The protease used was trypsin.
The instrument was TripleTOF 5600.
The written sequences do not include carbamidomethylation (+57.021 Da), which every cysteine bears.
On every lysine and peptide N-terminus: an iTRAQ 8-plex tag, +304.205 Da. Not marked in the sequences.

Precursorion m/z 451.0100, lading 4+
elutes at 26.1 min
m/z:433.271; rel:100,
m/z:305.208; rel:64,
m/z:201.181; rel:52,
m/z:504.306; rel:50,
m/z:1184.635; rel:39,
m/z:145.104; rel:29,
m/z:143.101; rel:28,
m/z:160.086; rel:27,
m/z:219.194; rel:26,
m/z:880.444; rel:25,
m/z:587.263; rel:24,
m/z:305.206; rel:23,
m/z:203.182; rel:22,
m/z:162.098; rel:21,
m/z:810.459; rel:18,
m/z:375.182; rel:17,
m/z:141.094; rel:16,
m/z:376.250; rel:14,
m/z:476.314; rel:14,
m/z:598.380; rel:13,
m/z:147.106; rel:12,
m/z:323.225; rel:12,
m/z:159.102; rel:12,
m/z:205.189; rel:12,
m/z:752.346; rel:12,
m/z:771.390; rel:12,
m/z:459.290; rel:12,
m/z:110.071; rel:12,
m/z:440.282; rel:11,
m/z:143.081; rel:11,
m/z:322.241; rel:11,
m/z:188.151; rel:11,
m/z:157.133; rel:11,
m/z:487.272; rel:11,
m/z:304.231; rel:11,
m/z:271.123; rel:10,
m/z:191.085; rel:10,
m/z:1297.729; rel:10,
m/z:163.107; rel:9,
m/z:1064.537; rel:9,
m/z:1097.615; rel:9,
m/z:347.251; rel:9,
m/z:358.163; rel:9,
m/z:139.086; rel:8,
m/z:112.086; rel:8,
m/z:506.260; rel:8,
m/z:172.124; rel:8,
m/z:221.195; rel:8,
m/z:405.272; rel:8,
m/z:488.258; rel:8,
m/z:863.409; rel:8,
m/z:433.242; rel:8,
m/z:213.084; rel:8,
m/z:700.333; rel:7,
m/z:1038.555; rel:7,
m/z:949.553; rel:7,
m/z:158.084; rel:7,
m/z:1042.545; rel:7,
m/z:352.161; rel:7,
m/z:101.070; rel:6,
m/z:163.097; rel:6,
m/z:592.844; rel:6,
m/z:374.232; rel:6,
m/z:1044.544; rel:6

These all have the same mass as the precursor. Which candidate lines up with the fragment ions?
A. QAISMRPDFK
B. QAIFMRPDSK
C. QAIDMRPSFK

QAISMRPDFK, candidate A.

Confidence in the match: very strong, 99%
Assignments:
mz,ion
598.380,y2+
810.459,y4+
1097.615,y6+
1184.635,y7+
1297.729,y8+
433.242,y8+++
433.271,b1+
504.306,b2+
949.553,y5-NH3+
487.272,b6-H2O++
405.272,a1+
476.314,a2+
101.070,imm(Q)
112.086,imm(R-NH3)